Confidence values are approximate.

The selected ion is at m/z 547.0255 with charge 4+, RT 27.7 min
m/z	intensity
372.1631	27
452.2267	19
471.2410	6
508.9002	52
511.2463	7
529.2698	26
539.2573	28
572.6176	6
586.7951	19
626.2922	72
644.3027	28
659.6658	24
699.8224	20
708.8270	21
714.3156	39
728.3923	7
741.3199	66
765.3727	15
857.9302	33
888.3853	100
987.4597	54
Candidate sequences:
* AHYVGKLEN(+0.98)GKVFDSSYNR, 0.98
Modifications: deamidation on N9
Formula: C97H145N27O31
Precursor mass error: +5.9 ppm
Bond coverage: 14 of 18
Residues whose order the peaks leave open: G5-K6, G10-K11, Y17-R19
Peak assignments:
| m/z | ion |
|---|---|
| 452.2267 | y3 |
| 539.2573 | y4 |
| 626.2922 | y5 |
| 741.3199 | y6 |
| 888.3853 | y7 |
| 987.4597 | y8 |
| 586.7951 | y10++ |
| 644.3027 | y11++ |
| 708.8270 | y12++ |
| 765.3727 | y13++ |
| 857.9302 | y15++ |
| 659.6658 | y17+++ |
| 529.2698 | y18++++ |
| 372.1631 | b3 |
| 471.2410 | b4 |
| 699.8224 | y12-H2O++ |

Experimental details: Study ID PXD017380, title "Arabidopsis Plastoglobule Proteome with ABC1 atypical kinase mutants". Sample: Arabidopsis thaliana. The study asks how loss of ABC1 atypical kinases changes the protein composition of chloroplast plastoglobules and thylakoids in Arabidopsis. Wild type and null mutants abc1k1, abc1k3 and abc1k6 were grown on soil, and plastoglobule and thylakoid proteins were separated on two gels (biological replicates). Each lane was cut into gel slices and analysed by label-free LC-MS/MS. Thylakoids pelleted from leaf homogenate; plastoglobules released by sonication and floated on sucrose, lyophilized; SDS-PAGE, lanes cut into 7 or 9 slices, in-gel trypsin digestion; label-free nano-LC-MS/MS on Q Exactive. Sample details: strain: Col-0; time: 2.5 weeks growth; medium: soil, 16 hour photoperiod. Protein cleavage by trypsin. Data acquired on Q Exactive.